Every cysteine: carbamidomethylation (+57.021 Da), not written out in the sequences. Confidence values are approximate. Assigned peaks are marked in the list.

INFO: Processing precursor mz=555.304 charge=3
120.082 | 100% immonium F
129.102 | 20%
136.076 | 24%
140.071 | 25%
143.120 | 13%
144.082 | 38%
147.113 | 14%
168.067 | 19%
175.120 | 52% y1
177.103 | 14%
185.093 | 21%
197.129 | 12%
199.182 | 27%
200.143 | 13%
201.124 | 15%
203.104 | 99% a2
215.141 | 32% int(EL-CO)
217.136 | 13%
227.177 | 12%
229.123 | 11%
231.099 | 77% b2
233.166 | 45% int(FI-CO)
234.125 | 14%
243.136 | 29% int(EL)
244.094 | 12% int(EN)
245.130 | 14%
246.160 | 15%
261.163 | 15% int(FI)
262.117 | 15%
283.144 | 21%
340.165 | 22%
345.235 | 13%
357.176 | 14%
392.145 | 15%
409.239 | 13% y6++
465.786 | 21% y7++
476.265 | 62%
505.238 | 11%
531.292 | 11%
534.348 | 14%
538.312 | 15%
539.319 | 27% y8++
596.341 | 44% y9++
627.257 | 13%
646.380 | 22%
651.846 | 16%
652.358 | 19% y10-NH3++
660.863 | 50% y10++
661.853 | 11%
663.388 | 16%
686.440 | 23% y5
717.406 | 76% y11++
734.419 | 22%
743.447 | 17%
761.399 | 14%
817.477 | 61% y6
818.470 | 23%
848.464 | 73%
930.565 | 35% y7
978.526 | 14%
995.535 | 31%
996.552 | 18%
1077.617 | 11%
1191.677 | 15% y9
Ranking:
1) TELENFIMQQIK(+14.02)R: 85%
Molecular formula: C73H122N20O22S
Matched intensity: 50%
Source protein: UDP-glucuronosyltransferase 2B7 (UGT2B7, P16662)
Species: Homo sapiens
Observed mass: 1662.890 Da
Residues the ladder does not order: T1-E2, Q9-K12

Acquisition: Biological source: Homo sapiens. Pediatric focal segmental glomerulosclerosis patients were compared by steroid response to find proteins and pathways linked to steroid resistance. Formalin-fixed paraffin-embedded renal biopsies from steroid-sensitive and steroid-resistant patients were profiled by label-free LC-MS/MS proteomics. Cleavage enzyme: trypsin. Spectra were recorded on Q Exactive HF using HCD fragmentation.